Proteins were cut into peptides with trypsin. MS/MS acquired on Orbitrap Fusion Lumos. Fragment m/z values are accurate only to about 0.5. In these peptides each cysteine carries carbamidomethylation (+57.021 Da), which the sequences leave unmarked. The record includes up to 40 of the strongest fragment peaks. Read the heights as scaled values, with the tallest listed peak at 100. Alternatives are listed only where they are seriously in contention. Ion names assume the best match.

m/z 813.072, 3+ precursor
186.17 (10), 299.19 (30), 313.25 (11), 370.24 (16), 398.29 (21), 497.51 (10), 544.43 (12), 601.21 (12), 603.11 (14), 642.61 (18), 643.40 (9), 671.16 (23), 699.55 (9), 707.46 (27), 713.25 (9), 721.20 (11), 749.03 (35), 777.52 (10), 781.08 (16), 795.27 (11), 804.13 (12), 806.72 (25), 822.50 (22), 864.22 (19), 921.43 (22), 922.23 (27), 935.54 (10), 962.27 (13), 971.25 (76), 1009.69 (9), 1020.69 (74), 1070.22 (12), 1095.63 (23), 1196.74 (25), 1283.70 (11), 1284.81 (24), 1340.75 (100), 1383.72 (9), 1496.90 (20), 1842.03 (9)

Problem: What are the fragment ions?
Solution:
- 544.43: y4
- 707.46: y5
- 822.50: y6
- 935.54: y7
- 1095.63: y8
- 1196.74: y9
- 1283.70: y10
- 642.61: y10 2+
- 1340.75: y11
- 671.16: y11 2+
- 1496.90: y13
- 749.03: y13 2+
- 806.72: y14 2+
- 864.22: y15 2+
- 1842.03: y16
- 921.43: y16 2+
- 971.25: y17 2+
- 1020.69: y18 2+
- 1070.22: y19 2+
- 299.19: b3
- 398.29: b4
- 497.51: b5
- 370.24: a4

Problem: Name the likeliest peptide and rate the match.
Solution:
* LANVVVDDDGVGSTCIDYLKQR | 0.99

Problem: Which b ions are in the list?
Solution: b3, b4 and b5.